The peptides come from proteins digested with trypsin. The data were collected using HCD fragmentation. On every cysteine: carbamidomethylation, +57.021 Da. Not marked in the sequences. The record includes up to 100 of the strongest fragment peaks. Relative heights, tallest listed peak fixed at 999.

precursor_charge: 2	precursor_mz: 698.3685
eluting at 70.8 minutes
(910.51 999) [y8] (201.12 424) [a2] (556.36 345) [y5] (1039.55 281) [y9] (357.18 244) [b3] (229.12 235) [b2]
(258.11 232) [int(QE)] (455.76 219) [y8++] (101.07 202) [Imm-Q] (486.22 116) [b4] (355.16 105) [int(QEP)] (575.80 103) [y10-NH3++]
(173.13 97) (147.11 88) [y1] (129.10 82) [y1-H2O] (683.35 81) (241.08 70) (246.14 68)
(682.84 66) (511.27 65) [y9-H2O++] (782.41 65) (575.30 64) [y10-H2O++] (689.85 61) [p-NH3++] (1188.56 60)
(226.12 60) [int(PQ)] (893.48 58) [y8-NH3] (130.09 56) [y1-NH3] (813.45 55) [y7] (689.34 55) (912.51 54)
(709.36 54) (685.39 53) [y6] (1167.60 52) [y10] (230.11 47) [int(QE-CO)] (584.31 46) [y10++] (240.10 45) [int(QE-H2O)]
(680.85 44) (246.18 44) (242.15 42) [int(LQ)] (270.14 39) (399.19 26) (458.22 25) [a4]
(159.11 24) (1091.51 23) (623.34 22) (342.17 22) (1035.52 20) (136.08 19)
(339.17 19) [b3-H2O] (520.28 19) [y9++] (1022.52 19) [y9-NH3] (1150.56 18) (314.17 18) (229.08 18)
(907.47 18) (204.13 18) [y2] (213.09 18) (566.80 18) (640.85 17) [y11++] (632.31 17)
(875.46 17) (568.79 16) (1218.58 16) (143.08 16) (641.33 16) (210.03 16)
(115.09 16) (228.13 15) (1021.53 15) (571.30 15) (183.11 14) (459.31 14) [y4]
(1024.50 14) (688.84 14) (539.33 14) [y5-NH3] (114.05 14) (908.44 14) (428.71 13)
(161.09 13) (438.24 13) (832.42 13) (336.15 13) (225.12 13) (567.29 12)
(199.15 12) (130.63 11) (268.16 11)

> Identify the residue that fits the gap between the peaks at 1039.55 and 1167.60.
Gap 128.05: glutamine (Q), residue mass 128.06.

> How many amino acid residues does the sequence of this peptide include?
Peptide length = 12 residues.

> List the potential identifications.
DLQEPQEPRVGK [99%]

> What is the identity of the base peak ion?
The ion y8 gives the peak at m/z 910.51; it corresponds to the last 8 residues (PQEPRVGK), charge 1+.